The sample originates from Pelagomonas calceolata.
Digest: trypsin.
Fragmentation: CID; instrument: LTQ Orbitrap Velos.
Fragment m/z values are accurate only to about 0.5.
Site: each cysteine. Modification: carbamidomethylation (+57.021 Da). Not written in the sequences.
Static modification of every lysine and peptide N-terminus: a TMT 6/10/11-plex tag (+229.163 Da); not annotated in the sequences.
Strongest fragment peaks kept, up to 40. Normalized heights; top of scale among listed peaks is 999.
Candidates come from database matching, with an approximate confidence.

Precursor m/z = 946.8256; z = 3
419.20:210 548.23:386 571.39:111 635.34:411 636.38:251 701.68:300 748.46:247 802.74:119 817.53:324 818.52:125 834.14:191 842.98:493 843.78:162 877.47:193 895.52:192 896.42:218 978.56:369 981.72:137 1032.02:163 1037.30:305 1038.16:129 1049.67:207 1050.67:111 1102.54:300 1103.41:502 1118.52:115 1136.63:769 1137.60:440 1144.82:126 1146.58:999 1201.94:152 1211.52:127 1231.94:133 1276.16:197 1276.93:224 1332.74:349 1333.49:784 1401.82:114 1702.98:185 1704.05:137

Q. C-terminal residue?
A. R, that is, arginine.

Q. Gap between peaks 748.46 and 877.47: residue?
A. The step is 129.01; glutamate (E) has residue mass 129.04 and matches it.

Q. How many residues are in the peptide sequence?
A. 24 residues long.

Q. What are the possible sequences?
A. VLFLDEPTSGLDSVSATELSEMLR
Match probability: 0.99
Close rivals: nothing close

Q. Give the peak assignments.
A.
y3: 419.20
y4: 548.23
b3-H2O: 571.39
y5: 635.34
b11^2: 701.68
y6: 748.46
b13^2: 802.74
b5: 817.53
b5 13C: 818.52
b14-H2O^2: 842.98
y7: 877.47
b15^2: 895.52
y8: 978.56
b17^2: 981.72
b18-H2O^2: 1037.30
y9: 1049.67
y9 13C: 1050.67
b19^2: 1102.54
y10-H2O: 1118.52
y10: 1136.63
y10 13C: 1137.60
b8: 1144.82
b20^2: 1146.58
b21-H2O^2: 1201.94
b22^2: 1276.16
b23^2: 1332.74
b11: 1401.82
b14: 1702.98
b14 13C: 1704.05